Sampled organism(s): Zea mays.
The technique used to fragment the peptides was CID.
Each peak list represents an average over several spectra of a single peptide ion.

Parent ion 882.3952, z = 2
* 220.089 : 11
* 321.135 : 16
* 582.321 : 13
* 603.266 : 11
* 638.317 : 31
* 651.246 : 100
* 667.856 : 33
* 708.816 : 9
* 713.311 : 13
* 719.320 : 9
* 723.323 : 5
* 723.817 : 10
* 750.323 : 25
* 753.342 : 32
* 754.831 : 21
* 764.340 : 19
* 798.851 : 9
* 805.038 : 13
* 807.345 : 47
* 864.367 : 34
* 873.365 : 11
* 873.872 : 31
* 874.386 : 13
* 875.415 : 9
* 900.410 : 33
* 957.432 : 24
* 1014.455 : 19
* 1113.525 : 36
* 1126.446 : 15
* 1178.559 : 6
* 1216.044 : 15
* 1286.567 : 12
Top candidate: AHTASVADFGGVGDGTTSN (90%)
Mods: none
Bonds covered: 8 of 18
Peak annotations:
220.089 y2
321.135 y3
638.317 b7
651.246 y7
713.311 b16-H2O 2+
750.323 y8
753.342 b8
807.345 y9
864.367 y10
873.365 precursor-H2O 2+
873.872 precursor-NH3 2+
874.386 precursor-NH3 2+ isotope
900.410 b9
957.432 b10
1014.455 b11
1113.525 b12
1126.446 y12